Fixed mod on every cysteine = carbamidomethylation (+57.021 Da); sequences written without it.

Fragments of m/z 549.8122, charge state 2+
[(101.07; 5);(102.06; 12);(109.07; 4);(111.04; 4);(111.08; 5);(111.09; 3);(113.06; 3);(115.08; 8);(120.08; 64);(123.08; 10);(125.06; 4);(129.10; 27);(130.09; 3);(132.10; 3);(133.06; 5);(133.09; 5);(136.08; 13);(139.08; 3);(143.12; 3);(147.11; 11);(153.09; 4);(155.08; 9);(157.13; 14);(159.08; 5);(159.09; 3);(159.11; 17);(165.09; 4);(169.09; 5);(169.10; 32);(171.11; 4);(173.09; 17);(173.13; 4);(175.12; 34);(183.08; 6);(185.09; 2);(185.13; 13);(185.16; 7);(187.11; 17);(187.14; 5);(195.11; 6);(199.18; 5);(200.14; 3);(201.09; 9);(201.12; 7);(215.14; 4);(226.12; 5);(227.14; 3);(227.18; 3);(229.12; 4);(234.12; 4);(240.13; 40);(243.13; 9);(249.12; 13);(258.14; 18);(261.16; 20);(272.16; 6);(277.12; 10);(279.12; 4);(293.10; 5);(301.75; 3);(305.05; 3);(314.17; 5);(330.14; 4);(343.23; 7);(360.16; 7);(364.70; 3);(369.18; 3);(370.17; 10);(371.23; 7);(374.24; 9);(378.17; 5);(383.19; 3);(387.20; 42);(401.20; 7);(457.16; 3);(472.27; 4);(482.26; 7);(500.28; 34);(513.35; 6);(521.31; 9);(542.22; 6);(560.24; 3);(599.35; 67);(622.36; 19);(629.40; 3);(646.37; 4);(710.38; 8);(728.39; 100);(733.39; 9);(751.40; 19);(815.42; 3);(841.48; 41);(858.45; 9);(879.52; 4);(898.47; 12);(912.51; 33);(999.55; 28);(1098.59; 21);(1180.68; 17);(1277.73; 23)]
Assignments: 175.12 y1, 387.20 y3, 500.28 y4, 728.39 y6, 364.70 y6²⁺, 841.48 y7, 912.51 y8, 999.55 y9, 187.11 b2, 258.14 b3, 371.23 b4, 370.17 y3-NH3, 710.38 y6-H2O, 169.10 b2-H2O, 240.13 b3-H2O, 482.26 b5-H2O, 159.11 a2, 343.23 a4, 157.13 int AL-CO, 159.08 int SA, 185.13 int AL, 201.12 int EV-CO, 215.14 int LE-CO, 229.12 int EV, 243.13 int LE, 272.16 int SAL, 314.17 int ALE, 401.20 int SALE, 102.06 Imm-E
Putative peptide: VSALEVLPDR
Probability: 99%
Lower-ranked matches: nothing close
Precursor mass error: +1.6 ppm; Intensity explained: 48%; Bond coverage: 7 of 9; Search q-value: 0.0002; From protein: Spindlin-1 (SPIN1, Q9Y657); Organism: Homo sapiens; Measured neutral mass: 1097.610 Da

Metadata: Material from Homo sapiens was analysed. The proteins were cleaved with trypsin. Instrument | Q Exactive HF. These are deconvoluted peaks, so an ion of higher charge, the precursor included, can appear at its 1+ m/z.